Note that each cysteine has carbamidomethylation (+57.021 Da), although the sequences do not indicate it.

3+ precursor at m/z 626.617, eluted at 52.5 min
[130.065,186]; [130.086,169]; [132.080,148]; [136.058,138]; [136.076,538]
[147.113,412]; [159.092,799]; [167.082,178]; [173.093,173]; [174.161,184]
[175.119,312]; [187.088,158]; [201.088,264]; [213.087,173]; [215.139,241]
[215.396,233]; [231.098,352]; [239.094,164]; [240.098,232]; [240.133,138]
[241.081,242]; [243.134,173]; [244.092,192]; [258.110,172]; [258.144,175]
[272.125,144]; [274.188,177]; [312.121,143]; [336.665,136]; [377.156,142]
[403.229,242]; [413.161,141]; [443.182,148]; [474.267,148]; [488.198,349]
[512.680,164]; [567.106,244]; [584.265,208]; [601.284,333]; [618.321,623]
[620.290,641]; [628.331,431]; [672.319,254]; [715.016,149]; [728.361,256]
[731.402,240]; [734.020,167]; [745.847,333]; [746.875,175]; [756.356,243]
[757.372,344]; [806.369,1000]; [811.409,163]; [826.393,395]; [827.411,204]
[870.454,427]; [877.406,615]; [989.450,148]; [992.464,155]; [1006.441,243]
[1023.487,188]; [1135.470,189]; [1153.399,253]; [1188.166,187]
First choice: TEEQIAAEEAWNETEK [near certain]
Mods: none
Intensity explained: 34%
From protein: Unconventional myosin-XVIIIa (MYO18A, Q92614)
Location: 336-351
Species: Homo sapiens
Precursor neutral mass: 1876.829 Da
What each peak is: {"806.369": "y6", "159.092": "immonium W", "620.290": "y5", "877.406": "y7", "147.113": "y1", "231.098": "b2", "488.198": "b4", "601.284": "b5", "672.319": "b6", "1006.441": "y8", "258.144": "y2-H2O", "213.087": "b2-H2O", "130.086": "y1-NH3", "272.125": "AAE internal"}

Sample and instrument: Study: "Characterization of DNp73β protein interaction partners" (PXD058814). Sample: Homo sapiens. Sample details: strain: Saos-2; material: cells; extract: co-immunoprecipitate. Cleaved with trypsin. MS2 spectra: HCD, acquired on Q Exactive HF.